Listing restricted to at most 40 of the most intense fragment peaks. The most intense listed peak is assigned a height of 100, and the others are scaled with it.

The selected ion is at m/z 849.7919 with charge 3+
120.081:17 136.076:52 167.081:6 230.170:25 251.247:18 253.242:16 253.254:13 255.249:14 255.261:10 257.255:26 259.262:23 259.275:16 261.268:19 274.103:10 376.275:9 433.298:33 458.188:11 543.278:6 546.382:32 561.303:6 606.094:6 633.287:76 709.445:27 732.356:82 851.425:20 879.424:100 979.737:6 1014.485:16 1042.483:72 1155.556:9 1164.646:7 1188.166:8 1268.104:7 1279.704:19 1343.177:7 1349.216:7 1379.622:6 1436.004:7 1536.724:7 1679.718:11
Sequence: [TMT6plex]-C[Carbamidomethyl]QDVFYIIPSTGDLYLGK[TMT6plex]
Est. probability: 99%
Mods: a TMT 6/10/11-plex tag on the N-terminus, carbamidomethylation on C1 and a TMT 6/10/11-plex tag on K18 | Formula: C112[13C]8H185N23[15N]2O33S | Calculated mass: 2546.3496 Da | Error: +1.7 ppm | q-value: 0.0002 | Protein: Protocadherin Fat 4 (MGAL_10B040811, A0A8B6CNR6)
Peak annotations: Imm-F 120.08; Imm-Y 136.08; tag ion 230.17; internal TGD 274.10; y1 376.28; y2 433.30; internal PSTGD 458.19; y3 546.38; b3 633.29; y4 709.45; b4 732.36; a5 851.43; b5 879.42; b6 1042.48; y9-H2O 1164.65; y10 1279.70

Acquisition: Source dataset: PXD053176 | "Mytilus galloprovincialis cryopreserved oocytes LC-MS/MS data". Material from Mytilus galloprovincialis was analysed. Sample conditions: material: oocytes; multiplexed conditions: seawater control, DMSO 1.5 M, ethylene glycol 1.5 M, each cryoprotectant with flash freezing or monitored slow freezing; fraction: 6. The peptides result from digestion with trypsin. The data come from LTQ Orbitrap Elite.